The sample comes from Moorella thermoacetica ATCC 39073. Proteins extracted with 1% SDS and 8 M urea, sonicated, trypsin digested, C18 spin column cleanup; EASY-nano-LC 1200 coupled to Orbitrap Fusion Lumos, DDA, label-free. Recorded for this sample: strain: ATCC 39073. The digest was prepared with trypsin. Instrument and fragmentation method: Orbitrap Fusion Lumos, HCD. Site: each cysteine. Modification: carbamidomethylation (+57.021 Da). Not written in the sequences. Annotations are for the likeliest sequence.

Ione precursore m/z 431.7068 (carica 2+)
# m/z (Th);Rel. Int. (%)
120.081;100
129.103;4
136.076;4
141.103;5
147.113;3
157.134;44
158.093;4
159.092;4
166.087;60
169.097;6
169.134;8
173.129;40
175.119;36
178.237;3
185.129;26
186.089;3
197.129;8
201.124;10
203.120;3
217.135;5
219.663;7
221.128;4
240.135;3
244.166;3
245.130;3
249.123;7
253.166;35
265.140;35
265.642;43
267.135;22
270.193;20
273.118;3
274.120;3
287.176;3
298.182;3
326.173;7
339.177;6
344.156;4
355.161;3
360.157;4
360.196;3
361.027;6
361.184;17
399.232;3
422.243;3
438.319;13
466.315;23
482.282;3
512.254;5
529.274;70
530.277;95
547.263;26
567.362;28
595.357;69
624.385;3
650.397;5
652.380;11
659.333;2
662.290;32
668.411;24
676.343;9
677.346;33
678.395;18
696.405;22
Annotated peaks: 158.093 -> y1-17, 159.092 -> Imm-W, 173.129 -> a2, 175.119 -> y1, 201.124 -> b2, 344.156 -> y3-17, 361.184 -> y3, 547.263 -> y4, 662.290 -> y5
ID: SLDWGER
Confidence: 0.95
Could also be: none
Modifications: none; Theoretical neutral mass: 861.3981 Da; Share of listed intensity explained: 15%; Precursor neutral mass: 861.399 Da; Order not fixed by the main ion series: S1-L2, G5-E6